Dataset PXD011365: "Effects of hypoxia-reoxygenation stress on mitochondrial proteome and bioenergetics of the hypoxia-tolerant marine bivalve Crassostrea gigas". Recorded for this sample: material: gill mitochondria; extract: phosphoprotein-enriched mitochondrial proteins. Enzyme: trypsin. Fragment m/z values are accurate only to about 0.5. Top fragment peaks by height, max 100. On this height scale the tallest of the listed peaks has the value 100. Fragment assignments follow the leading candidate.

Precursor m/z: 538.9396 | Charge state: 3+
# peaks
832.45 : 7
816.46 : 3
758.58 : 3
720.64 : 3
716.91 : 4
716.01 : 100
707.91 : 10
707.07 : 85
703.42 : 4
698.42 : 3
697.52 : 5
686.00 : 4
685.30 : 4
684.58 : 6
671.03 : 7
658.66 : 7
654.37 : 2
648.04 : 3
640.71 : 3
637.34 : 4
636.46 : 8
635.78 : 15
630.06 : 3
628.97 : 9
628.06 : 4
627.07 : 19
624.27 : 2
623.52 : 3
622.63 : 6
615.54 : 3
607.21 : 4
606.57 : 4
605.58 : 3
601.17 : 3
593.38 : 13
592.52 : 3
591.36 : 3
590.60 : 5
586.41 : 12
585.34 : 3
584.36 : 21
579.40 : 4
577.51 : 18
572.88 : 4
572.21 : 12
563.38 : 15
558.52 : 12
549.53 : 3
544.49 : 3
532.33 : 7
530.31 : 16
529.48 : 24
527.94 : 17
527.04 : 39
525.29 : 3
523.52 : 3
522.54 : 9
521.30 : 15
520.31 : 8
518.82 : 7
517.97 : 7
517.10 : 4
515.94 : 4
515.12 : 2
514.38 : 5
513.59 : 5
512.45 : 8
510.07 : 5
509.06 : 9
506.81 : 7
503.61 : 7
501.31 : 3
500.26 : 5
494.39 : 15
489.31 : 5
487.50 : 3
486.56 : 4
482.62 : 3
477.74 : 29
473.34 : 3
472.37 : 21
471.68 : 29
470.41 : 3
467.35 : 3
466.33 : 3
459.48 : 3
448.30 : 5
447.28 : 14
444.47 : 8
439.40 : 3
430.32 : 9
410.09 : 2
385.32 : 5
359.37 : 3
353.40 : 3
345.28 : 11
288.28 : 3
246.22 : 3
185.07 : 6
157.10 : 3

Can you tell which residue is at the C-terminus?
R = arginine.

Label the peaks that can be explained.
y2	288.28
y3	385.32
y4	472.37
y10 2+	586.41
y11 2+	635.78
y12 2+	716.01
b2	185.07
b3	345.28
b10 2+	572.21
y10-H2O 2+	577.51
y12-H2O 2+	707.07
b10-H2O 2+ or a5	563.38
y4 isotope	473.34

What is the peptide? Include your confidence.
- AIC(+57.02)VFEHNTASPLR [0.99]

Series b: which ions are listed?
b2, b3 and b10.